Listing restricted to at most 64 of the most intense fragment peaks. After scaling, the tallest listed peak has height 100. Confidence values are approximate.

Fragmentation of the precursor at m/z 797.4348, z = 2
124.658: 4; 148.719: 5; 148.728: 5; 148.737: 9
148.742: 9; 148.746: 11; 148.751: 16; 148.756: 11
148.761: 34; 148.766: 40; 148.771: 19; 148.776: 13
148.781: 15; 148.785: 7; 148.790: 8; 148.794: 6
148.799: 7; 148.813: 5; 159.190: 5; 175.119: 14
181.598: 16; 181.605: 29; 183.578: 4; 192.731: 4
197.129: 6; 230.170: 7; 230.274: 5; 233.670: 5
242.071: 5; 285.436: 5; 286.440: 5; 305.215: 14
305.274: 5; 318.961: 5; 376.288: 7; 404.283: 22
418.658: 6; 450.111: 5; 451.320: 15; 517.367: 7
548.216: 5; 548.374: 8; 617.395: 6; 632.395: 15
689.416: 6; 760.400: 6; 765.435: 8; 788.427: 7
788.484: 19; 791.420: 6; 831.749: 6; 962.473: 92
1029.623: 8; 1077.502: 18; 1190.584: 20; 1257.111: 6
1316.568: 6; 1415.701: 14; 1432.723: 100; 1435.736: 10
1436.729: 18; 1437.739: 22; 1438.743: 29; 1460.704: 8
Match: [TMTpro]-VLDGVIQC[Carbamidomethyl]TER
Confidence: 99%
Modifications: a TMTpro tag on the N-terminus and carbamidomethylation on C8
Calculated monoisotopic mass: 1592.8517 Da
Error: +2.1 ppm
Backbone bonds with an ion: 7 of 10
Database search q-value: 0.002
Protein match: Spermidine synthase (Srm, Q64674)
Residues: 64-74
Organism: Mus musculus
Neutral mass: 1592.855 Da
Residues whose order the peaks leave open: I6-Q7, C8-E10
Peak identities:
124.658: 4 "?"; 148.719: 5 "?"; 148.728: 5 "?"; 148.737: 9 "?"
148.742: 9 "?"; 148.746: 11 "?"; 148.751: 16 "?"; 148.756: 11 "?"
148.761: 34 "?"; 148.766: 40 "?"; 148.771: 19 "?"; 148.776: 13 "?"
148.781: 15 "?"; 148.785: 7 "?"; 148.790: 8 "?"; 148.794: 6 "?"
148.799: 7 "?"; 148.813: 5 "?"; 159.190: 5 "?"; 175.119: 14 "y1"
181.598: 16 "?"; 181.605: 29 "?"; 183.578: 4 "?"; 192.731: 4 "?"
197.129: 6 "?"; 230.170: 7 "?"; 230.274: 5 "?"; 233.670: 5 "?"
242.071: 5 "?"; 285.436: 5 "?"; 286.440: 5 "?"; 305.215: 14 "intact tag"
305.274: 5 "?"; 318.961: 5 "?"; 376.288: 7 "a1"; 404.283: 22 "b1"
418.658: 6 "?"; 450.111: 5 "?"; 451.320: 15 "?"; 517.367: 7 "b2"
548.216: 5 "y4-NH3"; 548.374: 8 "?"; 617.395: 6 "?"; 632.395: 15 "b3"
689.416: 6 "b4"; 760.400: 6 "?"; 765.435: 8 "?"; 788.427: 7 "parent-H2O^2"
788.484: 19 "b5"; 791.420: 6 "?"; 831.749: 6 "?"; 962.473: 92 "y8"
1029.623: 8 "b7"; 1077.502: 18 "y9"; 1190.584: 20 "y10"; 1257.111: 6 "?"
1316.568: 6 "?"; 1415.701: 14 "?"; 1432.723: 100 "?"; 1435.736: 10 "?"
1436.729: 18 "?"; 1437.739: 22 "?"; 1438.743: 29 "?"; 1460.704: 8 "?"

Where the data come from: Sample from Mus musculus. Digestion: trypsin. The fragmentation method was HCD, and the measurements were made on Orbitrap Eclipse.